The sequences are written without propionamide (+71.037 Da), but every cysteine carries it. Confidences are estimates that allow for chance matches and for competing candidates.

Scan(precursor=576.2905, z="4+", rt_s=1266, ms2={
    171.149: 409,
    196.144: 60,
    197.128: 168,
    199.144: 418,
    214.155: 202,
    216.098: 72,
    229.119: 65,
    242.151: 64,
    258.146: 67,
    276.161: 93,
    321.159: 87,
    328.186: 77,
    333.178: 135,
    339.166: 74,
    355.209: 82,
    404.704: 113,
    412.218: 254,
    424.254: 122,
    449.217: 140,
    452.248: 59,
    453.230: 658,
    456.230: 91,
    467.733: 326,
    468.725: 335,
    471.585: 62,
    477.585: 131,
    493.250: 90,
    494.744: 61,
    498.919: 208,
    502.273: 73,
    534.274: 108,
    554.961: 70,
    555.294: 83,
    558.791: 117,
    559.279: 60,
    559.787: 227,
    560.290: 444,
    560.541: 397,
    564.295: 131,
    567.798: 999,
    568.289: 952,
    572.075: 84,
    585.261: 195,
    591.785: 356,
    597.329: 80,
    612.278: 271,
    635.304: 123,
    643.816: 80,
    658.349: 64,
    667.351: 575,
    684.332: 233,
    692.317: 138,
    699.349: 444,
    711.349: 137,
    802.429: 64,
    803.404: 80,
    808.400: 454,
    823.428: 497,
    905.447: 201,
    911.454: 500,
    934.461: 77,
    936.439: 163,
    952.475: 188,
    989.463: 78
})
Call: RPLGQM[+15.9949]RPDDSKPPVYGACK
Confidence: 0.99
Calculated mass: 2301.1358 Da | Precursor mass error: -1.3 ppm | Share of listed intensity explained: 32% | Cleavages seen: 10 of 19 | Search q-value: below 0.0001 | Neutral mass: 2301.133 Da | Order taken from the database: R1-M6, R7-D9, G17-A18, C19-K20
Interpreted peaks: 453.230 [y(8)(2+)], 808.400 [y(7)], 560.290 [prec-CH4SO(4+)], 699.349 [b(6)], 560.541 [prec-CH4SO(4+) 13C], 591.785 [b(10)(2+)], 612.278 [y(5)], 498.919 [b(13)(3+)], 905.447 [y(8)], 449.217 [y(4)], 711.349 [y(6)], 564.295 [b(15)(3+)], 635.304 [b(11)(2+)], 404.704 [y(7)(2+)], 534.274 [b(9)(2+)], 321.159 [y(2)]
Probably mixed in: VVEPEEIHAK, 2+, precursor 575.81. Ions: 199.144 [b(2)], 328.186 [b(3)], 355.209 [y(3)], 823.428 [y(7)], 952.475 [y(8)]

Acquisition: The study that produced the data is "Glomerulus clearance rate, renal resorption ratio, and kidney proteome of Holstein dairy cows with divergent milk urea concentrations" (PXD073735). The material is from Bos taurus. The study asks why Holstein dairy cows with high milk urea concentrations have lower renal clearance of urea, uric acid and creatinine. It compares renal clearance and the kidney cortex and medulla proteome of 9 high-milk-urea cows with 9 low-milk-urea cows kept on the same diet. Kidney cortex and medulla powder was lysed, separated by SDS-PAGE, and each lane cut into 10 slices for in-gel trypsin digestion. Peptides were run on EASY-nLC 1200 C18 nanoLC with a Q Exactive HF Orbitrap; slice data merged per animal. Sample details: strain: German Holstein; material: kidney cortex and medulla; medium: total mixed ration, 15% crude protein. Proteolysis was carried out with trypsin. Spectra were acquired on Q Exactive HF.